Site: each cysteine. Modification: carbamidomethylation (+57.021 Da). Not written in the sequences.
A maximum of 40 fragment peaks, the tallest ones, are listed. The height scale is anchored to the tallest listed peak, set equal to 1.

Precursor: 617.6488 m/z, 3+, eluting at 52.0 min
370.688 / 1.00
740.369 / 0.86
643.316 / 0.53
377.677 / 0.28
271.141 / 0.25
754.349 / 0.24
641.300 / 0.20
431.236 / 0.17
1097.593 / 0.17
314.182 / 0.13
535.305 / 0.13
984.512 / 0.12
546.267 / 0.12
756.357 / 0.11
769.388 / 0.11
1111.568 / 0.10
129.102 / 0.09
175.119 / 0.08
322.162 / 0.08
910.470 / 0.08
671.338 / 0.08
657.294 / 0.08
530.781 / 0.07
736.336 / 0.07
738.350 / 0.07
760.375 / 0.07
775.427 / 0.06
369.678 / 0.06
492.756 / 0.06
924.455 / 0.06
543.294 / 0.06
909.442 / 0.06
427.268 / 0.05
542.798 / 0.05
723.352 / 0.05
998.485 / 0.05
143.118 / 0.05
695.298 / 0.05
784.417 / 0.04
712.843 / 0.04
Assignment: ALK[GG]ANNTGGGLPAAGPGDR
P(correct): 0.70
Other candidates: none
Observed mass: 1849.925 Da
Fragment matches: [(175.119, "y1"), (643.316, "y7"), (322.162, "y7^2+"), (740.369, "y8"), (370.688, "y8^2+"), (910.470, "y10"), (712.843, "y16^2+"), (427.268, "b3"), (924.455, "b9-NH3"), (314.182, "int(K[GG]A)")]

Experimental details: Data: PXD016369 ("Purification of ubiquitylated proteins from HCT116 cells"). Source organism: Homo sapiens. Recorded for this sample: strain: HCT116; material: cells; health: colon carcinoma; treatment: untreated; dose: 0 M; time: 0 min; extract: di-Gly peptide enrichment of TUBE-captured ubiquitylated proteins. Digestion of the proteins employed trypsin. Spectra were acquired on Q Exactive.